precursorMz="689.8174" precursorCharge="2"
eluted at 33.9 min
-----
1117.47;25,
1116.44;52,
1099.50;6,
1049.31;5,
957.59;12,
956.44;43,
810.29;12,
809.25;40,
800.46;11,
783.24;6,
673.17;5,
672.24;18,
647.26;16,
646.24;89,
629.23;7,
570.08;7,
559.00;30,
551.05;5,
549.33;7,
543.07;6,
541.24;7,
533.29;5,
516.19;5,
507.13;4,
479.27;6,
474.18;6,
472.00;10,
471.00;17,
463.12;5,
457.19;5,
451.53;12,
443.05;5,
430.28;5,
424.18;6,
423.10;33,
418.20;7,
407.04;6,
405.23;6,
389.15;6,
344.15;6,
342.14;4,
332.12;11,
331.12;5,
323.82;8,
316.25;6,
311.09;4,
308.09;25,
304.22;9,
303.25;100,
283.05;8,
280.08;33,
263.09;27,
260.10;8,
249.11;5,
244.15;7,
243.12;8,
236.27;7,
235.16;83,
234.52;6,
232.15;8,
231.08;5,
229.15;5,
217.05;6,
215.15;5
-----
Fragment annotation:
303.25,y2+
418.20,y3+
549.33,y4+
646.24,y5+
323.82,y5++
809.25,y6+
956.44,y7+
1116.44,y8+
559.00,y8++
263.09,b2+
423.10,b3+
570.08,b4+
629.23,y5-NH3+
1099.50,y8-NH3+
235.16,a2+
424.18,b3+ isotope
647.26,y5+ isotope
810.29,y6+ isotope
957.59,y7+ isotope
1117.47,y8+ isotope
Leading candidate: YVC[+57.0215]FYPMDKR (confidence 0.99)
Modified residues: carbamidomethylation on C3
Theoretical neutral mass: 1377.6210 Da
Backbone bonds with an ion: 7 of 9
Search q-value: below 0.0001
Taxon: Bacillus subtilis
Order not fixed by the main ion series: Y1-V2, K9-R10

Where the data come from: Organism: Bacillus subtilis subsp. subtilis NCIB 3610 = ATCC 6051 = DSM 10. The sample: strain: NCIB 3610; material: pellicle biofilm cells; time: 28 h. Protease for the digest: trypsin. Tandem mass spectra were obtained by HCD. Fragment tolerance: 0.5 m/z.